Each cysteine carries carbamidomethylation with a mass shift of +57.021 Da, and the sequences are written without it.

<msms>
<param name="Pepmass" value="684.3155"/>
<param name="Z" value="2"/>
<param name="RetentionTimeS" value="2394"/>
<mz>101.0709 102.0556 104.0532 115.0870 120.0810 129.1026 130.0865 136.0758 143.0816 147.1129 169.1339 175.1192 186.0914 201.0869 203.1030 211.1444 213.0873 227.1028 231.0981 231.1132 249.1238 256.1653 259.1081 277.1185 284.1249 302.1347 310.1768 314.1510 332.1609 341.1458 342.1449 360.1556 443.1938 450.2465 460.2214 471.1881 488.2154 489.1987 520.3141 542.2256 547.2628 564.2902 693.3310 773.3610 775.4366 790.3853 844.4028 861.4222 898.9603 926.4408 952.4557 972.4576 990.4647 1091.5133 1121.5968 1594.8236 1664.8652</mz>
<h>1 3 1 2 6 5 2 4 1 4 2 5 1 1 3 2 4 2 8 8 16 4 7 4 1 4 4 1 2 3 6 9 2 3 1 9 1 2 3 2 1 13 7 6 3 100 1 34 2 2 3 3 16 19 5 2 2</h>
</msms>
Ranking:
* EFTEAPENFQR (confidence 99%)
Chemical formula: C60H86N16O21 | Theoretical neutral mass: 1366.6153 Da | Precursor mass error: +0.8 ppm | Explained intensity: 77% | Bonds covered: 8 of 10 | Protein match: Permease, YjgP/YjgQ family (FUT82_02960, A0A0B7GWF7)
Peak labels:
101.0709 immonium Q
102.0556 a1
120.0810 immonium F
175.1192 y1
201.0869 EA internal
203.1030 TE-CO internal
213.0873 TE-H2O internal
227.1028 PE internal
231.0981 TE internal
249.1238 a2
259.1081 b2-H2O
277.1185 b2
284.1249 TEA-H2O internal
302.1347 TEA internal
341.1458 PEN internal
360.1556 b3-H2O
450.2465 y3
488.2154 PENF internal
489.1987 b4-H2O
547.2628 y4-NH3
564.2902 y4
693.3310 y5
773.3610 y6-NH3
790.3853 y6
844.4028 y7-NH3
861.4222 y7
972.4576 y8-H2O
990.4647 y8
1091.5133 y9

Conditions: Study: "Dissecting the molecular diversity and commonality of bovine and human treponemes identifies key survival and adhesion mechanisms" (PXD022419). The sample: organism: Treponema phagedenis; material: cell pellet. Digestion of the proteins employed trypsin. Measured on Q Exactive.